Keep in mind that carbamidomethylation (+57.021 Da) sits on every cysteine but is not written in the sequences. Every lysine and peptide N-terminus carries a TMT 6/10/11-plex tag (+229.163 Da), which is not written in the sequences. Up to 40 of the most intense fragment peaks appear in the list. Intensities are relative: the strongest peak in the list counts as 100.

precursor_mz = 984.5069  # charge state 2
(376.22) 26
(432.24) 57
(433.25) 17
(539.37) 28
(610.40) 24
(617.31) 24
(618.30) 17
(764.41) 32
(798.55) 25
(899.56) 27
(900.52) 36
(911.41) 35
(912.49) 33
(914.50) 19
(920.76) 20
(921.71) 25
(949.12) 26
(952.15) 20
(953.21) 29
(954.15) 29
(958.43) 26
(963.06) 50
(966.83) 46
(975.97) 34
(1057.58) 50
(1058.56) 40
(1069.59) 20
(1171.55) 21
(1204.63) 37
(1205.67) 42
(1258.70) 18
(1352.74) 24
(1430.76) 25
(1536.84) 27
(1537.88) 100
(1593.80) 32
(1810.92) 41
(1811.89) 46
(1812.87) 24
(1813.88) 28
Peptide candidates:
* SDGGAFFSATSTAYK (0.99)
PTMs: only the fixed ones | Elemental formula: C83[13C]8H136N18[15N]2O28 | Matched intensity: 39% | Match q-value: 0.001 | Cleavage: one end was not made by the enzyme | Order not fixed by the main ion series: S1-D2, G3-A5, S8-A9, S11-T12
Fragment ions:
y1+ 376.22
b2+ 432.24
b2+ isotope 433.25
y2+ 539.37
y3+ 610.40
b5+ 617.31
b6+ 764.41
y5+ 798.55
y6+ 899.56
b7+ 911.41
prec-H2O++ 975.97
y8+ 1057.58
y8+ isotope 1058.56
b9+ 1069.59
y9+ 1204.63
y13+ 1536.84

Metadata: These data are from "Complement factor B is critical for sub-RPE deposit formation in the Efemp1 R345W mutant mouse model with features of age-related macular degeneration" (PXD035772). Derived from Mus musculus. Proteolytic enzyme: trypsin. Instrument: Orbitrap Fusion Lumos (fragmentation by CID). MS2 resolution: low (0.5 m/z tolerance).